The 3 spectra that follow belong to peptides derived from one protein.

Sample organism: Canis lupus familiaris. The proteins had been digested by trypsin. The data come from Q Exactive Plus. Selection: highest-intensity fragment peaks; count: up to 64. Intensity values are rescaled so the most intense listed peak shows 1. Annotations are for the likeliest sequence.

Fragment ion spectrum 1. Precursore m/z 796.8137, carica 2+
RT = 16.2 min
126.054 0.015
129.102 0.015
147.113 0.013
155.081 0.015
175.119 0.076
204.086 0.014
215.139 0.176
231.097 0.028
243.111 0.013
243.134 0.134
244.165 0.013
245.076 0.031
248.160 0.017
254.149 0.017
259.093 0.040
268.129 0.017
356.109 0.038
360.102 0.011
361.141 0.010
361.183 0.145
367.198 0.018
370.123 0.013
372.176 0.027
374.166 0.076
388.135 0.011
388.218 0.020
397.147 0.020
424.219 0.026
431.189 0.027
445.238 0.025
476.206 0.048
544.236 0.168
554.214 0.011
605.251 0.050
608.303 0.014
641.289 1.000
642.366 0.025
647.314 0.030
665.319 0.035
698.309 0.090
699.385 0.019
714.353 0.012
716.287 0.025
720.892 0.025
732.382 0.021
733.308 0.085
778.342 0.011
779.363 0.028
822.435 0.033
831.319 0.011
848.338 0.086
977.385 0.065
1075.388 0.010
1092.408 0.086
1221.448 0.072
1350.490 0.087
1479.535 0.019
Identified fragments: 175.12 -> y1+; 361.18 -> y3+; 476.21 -> y4+; 605.25 -> y5+; 733.31 -> y6+; 848.34 -> y7+; 977.39 -> y8+; 1092.41 -> y9+; 1221.45 -> y10+; 1350.49 -> y11+; 1479.54 -> y12+; 243.13 -> b2+; 372.18 -> b3+; 716.29 -> y6-NH3+; 1075.39 -> y9-NH3+; 215.14 -> a2+; 360.10 -> DED internal; 370.12 -> EEE-H2O internal; 388.14 -> EEE internal
Candidate: LEEEDEDQEDGER
Conf.: 99%

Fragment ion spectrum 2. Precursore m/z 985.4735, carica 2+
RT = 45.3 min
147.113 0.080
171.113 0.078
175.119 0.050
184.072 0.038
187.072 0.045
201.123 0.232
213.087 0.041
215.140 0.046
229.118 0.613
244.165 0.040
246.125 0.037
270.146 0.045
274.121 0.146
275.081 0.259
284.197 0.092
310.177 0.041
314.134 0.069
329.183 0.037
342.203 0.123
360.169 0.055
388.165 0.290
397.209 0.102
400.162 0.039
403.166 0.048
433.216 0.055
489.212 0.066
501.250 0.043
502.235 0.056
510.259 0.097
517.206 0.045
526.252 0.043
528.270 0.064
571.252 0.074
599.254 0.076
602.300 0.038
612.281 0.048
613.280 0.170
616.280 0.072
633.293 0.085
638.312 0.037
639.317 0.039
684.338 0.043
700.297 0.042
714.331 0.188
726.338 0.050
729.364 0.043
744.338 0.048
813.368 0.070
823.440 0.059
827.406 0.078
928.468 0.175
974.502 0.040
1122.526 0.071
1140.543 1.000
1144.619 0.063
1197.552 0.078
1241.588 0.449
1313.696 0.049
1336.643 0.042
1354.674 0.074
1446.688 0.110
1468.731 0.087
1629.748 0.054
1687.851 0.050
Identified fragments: 147.11 -> y1+; 310.18 -> y2+; 397.21 -> y3+; 526.25 -> y4+; 613.28 -> y5+; 714.33 -> y6+; 827.41 -> y7+; 928.47 -> y8+; 1140.54 -> y10+; 1241.59 -> y11+; 1354.67 -> y12+; 1468.73 -> y13+; 229.12 -> b2+; 342.20 -> b3+; 502.24 -> b4+; 616.28 -> b5+; 729.36 -> b6+; 1122.53 -> y10-H2O+; 726.34 -> y13-NH3++; 599.25 -> b5-NH3+; 201.12 -> a2+; 213.09 -> PD internal; 215.14 -> LT internal; 246.13 -> IC(cam)-CO internal; 274.12 -> IC(cam) internal; 275.08 -> C(cam)N internal; 314.13 -> TPD internal; 329.18 -> NLT internal; 388.17 -> IC(cam)N internal; 403.17 -> EIC(cam) internal; 489.21 -> C(cam)NLT internal; 501.25 -> IC(cam)NL internal; 517.21 -> EIC(cam)N internal; 528.27 -> PDTLT internal
Candidate: VEIC(cam)NLTPDTLTSESYK
Conf.: 99%

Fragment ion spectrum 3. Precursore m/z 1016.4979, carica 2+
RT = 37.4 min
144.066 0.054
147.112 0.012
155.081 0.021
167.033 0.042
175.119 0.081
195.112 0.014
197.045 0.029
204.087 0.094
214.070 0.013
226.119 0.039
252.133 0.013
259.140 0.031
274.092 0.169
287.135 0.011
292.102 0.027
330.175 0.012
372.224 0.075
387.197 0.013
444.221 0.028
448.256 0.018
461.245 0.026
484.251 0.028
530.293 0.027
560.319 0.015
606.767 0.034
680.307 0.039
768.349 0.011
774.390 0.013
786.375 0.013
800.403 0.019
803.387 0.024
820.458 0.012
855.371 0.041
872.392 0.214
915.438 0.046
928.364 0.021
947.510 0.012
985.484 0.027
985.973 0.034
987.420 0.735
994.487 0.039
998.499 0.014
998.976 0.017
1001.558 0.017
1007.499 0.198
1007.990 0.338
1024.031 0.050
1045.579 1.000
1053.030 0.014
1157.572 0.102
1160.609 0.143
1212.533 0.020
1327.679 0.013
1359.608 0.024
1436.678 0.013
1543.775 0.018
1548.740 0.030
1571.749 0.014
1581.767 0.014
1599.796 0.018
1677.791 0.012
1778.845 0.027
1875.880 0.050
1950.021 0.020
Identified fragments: 175.12 -> y1+; 461.25 -> y5+; 560.32 -> y6+; 820.46 -> y8+; 1045.58 -> y10+; 1160.61 -> y11+; 1548.74 -> y14+; 1677.79 -> y15+; 1778.85 -> y16+; 1875.88 -> y17+; 484.25 -> b4+; 872.39 -> b7+; 987.42 -> b8+; 1212.53 -> b10+; 606.77 -> b10++; 1359.61 -> b11+; 680.31 -> b11++; 1571.75 -> b13+; 786.38 -> b13++; 259.14 -> y2-NH3+; 330.18 -> y3-NH3+; 387.20 -> y4-NH3+; 444.22 -> y5-NH3+; 855.37 -> b7-NH3+; 1007.50 -> parent-H2O++; 1007.99 -> parent-NH3++; 226.12 -> PQ internal; 287.14 -> GGAT internal
Candidate: RPTEIC(cam)DDPQFIVGGATR
Conf.: 99%

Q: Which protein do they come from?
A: Calpain-2 catalytic subunit (CAPN2, A0A8C0SUD0).

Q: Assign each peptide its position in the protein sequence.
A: RPTEICDDPQFIVGGATR (77-94), VEICNLTPDTLTSESYK (338-354), LEEEDEDQEDGER (391-403).

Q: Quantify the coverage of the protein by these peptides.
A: Coverage 7% (48/700 residues).